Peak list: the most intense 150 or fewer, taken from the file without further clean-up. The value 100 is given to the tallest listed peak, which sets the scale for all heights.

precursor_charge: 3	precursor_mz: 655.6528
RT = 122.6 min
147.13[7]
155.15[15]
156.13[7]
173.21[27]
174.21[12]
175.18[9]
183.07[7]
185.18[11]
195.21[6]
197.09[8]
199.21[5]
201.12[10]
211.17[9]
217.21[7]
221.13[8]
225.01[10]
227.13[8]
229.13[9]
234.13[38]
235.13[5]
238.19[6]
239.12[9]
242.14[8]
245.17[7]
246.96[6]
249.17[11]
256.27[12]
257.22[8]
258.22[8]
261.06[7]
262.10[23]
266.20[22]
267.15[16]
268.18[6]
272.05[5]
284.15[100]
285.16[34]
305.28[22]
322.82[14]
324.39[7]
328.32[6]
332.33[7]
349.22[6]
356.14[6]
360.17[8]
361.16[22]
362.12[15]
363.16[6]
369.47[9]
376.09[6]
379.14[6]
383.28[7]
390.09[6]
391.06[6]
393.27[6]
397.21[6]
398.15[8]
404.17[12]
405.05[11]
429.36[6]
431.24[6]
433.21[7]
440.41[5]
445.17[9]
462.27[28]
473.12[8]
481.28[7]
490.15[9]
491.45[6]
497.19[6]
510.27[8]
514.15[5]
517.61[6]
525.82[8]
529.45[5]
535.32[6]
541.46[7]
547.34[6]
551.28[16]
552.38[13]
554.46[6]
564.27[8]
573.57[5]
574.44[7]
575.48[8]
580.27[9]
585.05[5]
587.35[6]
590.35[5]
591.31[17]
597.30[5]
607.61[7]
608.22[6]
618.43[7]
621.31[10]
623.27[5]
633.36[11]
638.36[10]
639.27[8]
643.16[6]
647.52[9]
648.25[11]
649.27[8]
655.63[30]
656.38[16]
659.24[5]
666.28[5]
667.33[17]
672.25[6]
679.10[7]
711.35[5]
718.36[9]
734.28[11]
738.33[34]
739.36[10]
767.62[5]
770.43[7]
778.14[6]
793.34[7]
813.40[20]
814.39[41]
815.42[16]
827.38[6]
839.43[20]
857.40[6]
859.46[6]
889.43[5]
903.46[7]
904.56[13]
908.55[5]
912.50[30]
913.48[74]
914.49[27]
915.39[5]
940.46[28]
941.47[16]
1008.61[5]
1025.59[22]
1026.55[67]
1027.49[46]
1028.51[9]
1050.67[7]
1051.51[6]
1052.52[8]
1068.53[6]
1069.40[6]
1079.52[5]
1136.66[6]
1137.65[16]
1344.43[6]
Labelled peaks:
234.13 a2
262.10 y2 or b2
349.22 y3
361.16 b3
462.27 y4
490.15 b4
591.31 y5
621.31 b5
734.28 b6
738.33 y6
739.36 y6 isotope
839.43 y7
940.46 y8
941.47 y8 isotope
1025.59 b8
1068.53 y9
Candidates:
1. NFVEMLYQTTFELSSR (confidence 0.99)
Molecular formula: C88H133N21O28S | Monoisotopic mass: 1963.9350 Da | Share of listed intensity explained: 17% | Neutral mass: 1963.937 Da | Order not shown by the fragments: N1-V3, S14-R16

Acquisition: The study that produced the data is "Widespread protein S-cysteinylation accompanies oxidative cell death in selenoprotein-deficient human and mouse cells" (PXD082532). Organisms in this study: Homo sapiens and Mus musculus. Experimental condition: extract: in-gel tryptic digest. Digestion protease: trypsin. Fragmentation by HCD; spectra measured on Orbitrap Fusion Lumos. The fragment scans are low resolution (about ±0.5 m/z).